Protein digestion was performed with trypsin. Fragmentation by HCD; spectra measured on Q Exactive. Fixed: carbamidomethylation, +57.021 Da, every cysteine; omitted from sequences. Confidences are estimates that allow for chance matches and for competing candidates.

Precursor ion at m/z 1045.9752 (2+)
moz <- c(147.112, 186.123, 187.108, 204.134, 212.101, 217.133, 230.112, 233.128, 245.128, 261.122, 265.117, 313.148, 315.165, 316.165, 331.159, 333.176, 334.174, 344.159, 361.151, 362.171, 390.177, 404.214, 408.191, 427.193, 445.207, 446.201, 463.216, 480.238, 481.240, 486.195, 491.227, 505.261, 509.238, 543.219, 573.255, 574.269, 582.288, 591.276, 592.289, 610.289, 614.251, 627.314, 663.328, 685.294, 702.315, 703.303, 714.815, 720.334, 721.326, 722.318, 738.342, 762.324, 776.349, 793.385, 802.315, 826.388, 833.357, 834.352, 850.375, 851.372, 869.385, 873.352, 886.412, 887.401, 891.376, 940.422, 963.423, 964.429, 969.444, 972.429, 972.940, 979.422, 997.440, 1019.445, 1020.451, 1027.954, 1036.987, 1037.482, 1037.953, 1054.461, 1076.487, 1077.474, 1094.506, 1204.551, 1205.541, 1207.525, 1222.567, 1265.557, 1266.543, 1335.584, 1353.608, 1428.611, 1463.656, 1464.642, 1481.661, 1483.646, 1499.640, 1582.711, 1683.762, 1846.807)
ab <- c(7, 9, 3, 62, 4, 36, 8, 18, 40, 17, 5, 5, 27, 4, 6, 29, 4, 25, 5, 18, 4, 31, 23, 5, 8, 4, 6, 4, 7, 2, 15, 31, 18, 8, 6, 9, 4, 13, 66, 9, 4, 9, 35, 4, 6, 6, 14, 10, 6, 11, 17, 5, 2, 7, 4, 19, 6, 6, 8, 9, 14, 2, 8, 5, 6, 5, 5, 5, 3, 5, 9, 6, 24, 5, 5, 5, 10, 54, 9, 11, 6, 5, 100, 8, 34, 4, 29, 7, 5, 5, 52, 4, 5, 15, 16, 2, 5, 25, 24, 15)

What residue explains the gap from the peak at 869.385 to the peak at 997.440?
The distance between the peaks is 128.055, which fits the residue mass of glutamine (Q), 128.059.

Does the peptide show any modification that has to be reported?
No modifications to list.

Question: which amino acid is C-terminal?
Lysine, written K.

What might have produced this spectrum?
FPYTTQMQGPNYASTAEGK
Estimated confidence: near certain

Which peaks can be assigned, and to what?
147.112 is y1, 186.123 is y2-H2O, 187.108 is y2-NH3, 204.134 is y2, 212.101 is internal-PN, 217.133 is a2, 230.112 is internal-TQ, 233.128 is internal-PY-CO, 245.128 is b2, 261.122 is internal-PY, 265.117 is internal-YT, 313.148 is internal-TTQ-H2O, 315.165 is y3-H2O, 331.159 is internal-TTQ, 333.176 is y3, 344.159 is internal-PYT-H2O, 361.151 is internal-TQM, 362.171 is internal-PYT, 390.177 is b3-H2O, 404.214 is y4, 408.191 is b3, 446.201 is internal-PNYA, 463.216 is internal-PYTT, 481.240 is a4, 491.227 is b4-H2O, 505.261 is y5, 509.238 is b4, 582.288 is a5, 591.276 is internal-PYTTQ, 592.289 is y6, 610.289 is b5, 663.328 is y7, 720.334 is b6-H2O, 722.318 is internal-PYTTQM, 738.342 is b6, 826.388 is y8, 851.372 is b7-H2O, 869.385 is b7, 969.444 is a8, 979.422 is b8-H2O, 997.440 is b8, 1020.451 is y10-NH3, 1037.482 is y10, 1054.461 is b9, 1076.487 is y11-H2O, 1077.474 is y11-NH3, 1094.506 is y11, 1204.551 is y12-H2O, 1205.541 is y12-NH3, 1222.567 is y12, 1265.557 is b11, 1335.584 is y13-H2O, 1353.608 is y13, 1428.611 is b12, 1463.656 is y14-H2O, 1464.642 is y14-NH3, 1481.661 is y14, 1582.711 is y15, 1683.762 is y16, 1846.807 is y17

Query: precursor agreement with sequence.
Against the calculated m/z of 1045.9780, the error is -2.7 ppm.

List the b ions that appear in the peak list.
b2, b3, b4, b5, b6, b7, b8, b9, b11 and b12.

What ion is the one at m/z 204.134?
The peak at m/z 204.134 belongs to y2, i.e. the last 2 residues (GK), charge 1+.

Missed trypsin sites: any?
Count: 0.